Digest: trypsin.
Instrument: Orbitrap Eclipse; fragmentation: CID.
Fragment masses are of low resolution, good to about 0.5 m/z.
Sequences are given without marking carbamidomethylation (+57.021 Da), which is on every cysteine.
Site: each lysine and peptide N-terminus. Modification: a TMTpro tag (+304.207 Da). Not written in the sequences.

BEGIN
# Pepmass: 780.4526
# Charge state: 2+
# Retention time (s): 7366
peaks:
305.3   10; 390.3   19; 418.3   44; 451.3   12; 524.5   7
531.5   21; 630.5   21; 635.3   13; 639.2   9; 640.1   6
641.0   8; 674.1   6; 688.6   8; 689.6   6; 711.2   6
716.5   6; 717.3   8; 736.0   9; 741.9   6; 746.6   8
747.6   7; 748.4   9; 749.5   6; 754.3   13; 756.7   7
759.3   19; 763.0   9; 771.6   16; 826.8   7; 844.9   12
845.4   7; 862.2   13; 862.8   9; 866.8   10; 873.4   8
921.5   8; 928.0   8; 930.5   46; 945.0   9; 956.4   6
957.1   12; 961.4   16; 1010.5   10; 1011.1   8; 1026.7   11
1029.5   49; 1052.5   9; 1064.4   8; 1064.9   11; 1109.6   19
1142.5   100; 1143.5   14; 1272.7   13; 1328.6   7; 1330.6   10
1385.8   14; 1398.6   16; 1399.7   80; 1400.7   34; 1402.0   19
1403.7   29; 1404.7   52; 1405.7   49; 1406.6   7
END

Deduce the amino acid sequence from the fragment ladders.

Taking the precursor at m/z 780.4526 with its charge of 2+, we get a neutral mass of 1558.891 Da.

y series, read from the C-terminus, starting from water plus a proton (19.018):
y 451.3: +432.3 = perhaps K(+304.21)
y 639.2: +187.9 = a gap, perhaps G + M, or S + T
y 873.4: +234.2 = a gap, perhaps A + Y, or F + S, or H + P, or M(+15.99) + S
y 930.5: +57.1 = G
y 1029.5: +99.0 = V
y 1142.5: +113.0 = L/I
Spacing between the final y ion and MH+: 417.4 = L/I with the terminal +304.21

b series, reading in from the N-terminus, initial value a proton (1.007):
b1 418.3: +417.3 = L/I with the terminal +304.21
b2 531.5: +113.2 = L/I
b3 630.5: +99.0 = V
b 921.5: +291.0 = a gap, perhaps C(+57.02) + M, or Q + Y
b 1052.5: +131.0 = M
b 1109.6: +57.1 = G
b 1272.7: +163.1 = Y
b 1385.8: +113.1 = L/I
MH+ - H2O - last b ion: 156.1 = R

The steps fix LLVG<234.2>MGYLR, where a mass stands for residues that they leave open. Any L could be I.

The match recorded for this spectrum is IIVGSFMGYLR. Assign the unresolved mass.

SF accounts for the 234.2 gap (calc. 234.100).
The whole peptide comes to 1558.887 Da, against 1558.891 measured.

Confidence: confident
Peak identities:
390.3 a(1)+
418.3 b(1)+
451.3 y(3)+
531.5 b(2)+
630.5 b(3)+
639.2 y(5)+
746.6 a(5)+
771.6 prec-H2O++
873.4 y(7)+
921.5 b(6)+
930.5 y(8)+
1029.5 y(9)+
1052.5 b(7)+
1109.6 b(8)+
1142.5 y(10)+
1143.5 y(10)+ iso1
1272.7 b(9)+
1385.8 b(10)+